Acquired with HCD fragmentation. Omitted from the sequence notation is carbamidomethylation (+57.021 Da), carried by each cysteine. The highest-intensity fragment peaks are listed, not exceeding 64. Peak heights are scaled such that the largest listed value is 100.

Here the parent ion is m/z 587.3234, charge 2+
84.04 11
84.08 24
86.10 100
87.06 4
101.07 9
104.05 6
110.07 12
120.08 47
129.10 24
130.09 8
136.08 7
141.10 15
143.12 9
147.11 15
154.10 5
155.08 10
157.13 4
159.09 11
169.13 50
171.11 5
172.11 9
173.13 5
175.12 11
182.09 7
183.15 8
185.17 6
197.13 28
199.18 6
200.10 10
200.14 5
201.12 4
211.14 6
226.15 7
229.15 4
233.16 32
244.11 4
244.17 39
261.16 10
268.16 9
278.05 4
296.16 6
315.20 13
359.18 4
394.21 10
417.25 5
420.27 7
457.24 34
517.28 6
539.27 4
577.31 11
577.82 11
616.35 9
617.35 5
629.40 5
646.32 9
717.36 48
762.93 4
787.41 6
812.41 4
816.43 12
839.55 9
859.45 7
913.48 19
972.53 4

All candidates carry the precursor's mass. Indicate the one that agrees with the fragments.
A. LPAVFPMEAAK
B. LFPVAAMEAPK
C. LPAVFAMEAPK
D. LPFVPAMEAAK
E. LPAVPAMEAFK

Option: B; peptide: LFPVAAMEAPK. The matched b and y ions number 3 for A, 9 for B, 6 for C, 4 for D and 2 for E.

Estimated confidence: 0.99
Peaks accounted for:
| m/z | ion |
|---|---|
| 86.10 | Imm-L/I |
| 169.13 | PV-CO internal |
| 717.36 | y7 |
| 120.08 | Imm-F |
| 244.17 | y2 |
| 457.24 | y9++ |
| 233.16 | a2 |
| 197.13 | PV internal |
| 129.10 | y1-H2O |
| 84.08 | Imm-K-NH3 |
| 913.48 | y9 |
| 147.11 | y1 |
| 315.20 | y3 |
| 816.43 | y8 |
| 84.04 | Imm-E-H2O |
| 261.16 | b2 |
| 143.12 | VA-CO internal |
| 268.16 | PVA internal |
| 646.32 | y6 |
| 130.09 | y1-NH3 |
| 226.15 | y2-H2O |
| 104.05 | Imm-M |
| 171.11 | VA internal |